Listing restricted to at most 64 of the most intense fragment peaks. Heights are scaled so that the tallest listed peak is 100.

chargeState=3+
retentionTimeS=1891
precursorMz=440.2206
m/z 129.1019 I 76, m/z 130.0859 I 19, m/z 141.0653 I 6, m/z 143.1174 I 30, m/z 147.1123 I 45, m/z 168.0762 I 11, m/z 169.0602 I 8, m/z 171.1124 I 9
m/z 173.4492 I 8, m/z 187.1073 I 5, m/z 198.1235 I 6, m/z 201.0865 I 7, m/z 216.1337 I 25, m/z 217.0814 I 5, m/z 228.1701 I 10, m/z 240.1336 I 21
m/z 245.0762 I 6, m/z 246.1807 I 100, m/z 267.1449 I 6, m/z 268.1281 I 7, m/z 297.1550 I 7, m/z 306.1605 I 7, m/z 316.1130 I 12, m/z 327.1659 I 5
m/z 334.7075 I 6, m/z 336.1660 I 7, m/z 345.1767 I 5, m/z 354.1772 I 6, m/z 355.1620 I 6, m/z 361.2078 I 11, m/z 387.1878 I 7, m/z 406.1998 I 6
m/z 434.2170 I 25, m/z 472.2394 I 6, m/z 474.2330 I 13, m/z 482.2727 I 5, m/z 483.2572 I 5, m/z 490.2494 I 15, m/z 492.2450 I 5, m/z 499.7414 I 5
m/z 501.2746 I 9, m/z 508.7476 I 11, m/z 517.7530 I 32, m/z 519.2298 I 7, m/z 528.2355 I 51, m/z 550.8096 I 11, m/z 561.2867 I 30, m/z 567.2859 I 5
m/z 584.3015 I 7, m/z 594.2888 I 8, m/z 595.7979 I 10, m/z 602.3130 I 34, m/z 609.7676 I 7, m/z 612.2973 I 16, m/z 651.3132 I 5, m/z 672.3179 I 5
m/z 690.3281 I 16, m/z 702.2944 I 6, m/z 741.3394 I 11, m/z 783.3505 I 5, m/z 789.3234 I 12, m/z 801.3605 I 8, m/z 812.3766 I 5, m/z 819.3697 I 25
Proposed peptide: QGVSKEEAEDVK, very high
Chemical formula: C54H91N15O23; Monoisotopic mass: 1317.6412 Da; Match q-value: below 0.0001; Precursor neutral mass: 1317.640 Da; Order not fixed by the main ion series: none
Marked peaks:
246.1807,y2
129.1019,y1-H2O
528.2355,b10-H2O++
147.1123,y1
517.7530,y9++
561.2867,y5
819.3697,y7
216.1337,int SK
434.2170,prec-H2O+++
130.0859,y1-NH3
690.3281,y6
612.2973,b6-NH3
490.2494,y4
474.2330,y8++
316.1130,int AED
741.3394,b7-NH3
508.7476,y9-H2O++
361.2078,y3
168.0762,b2-H2O
595.7979,y11++
228.1701,y2-H2O
169.0602,b2-NH3
801.3605,y7-H2O
268.1281,b3-NH3
201.0865,int EA
306.1605,b6-H2O++
387.1878,int KEE
354.1772,b4-H2O
355.1620,b4-NH3
472.2394,y4-H2O
267.1449,b3-H2O
245.0762,int ED
198.1235,int SK-H2O
406.1998,b8-H2O++
187.1073,int VS
672.3179,y6-H2O
217.0814,int ED-CO
567.2859,y10++
483.2572,b5-NH3
345.1767,int SKE
812.3766,b8-NH3
327.1659,int SKE-H2O
482.2727,b5-H2O

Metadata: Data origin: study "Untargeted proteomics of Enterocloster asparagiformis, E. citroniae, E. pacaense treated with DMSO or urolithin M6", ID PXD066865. Conditions of this sample: material: cell lysate; treatment: vehicle (DMSO); time: 4 h. For digestion, trypsin was used. Measured on Orbitrap Fusion.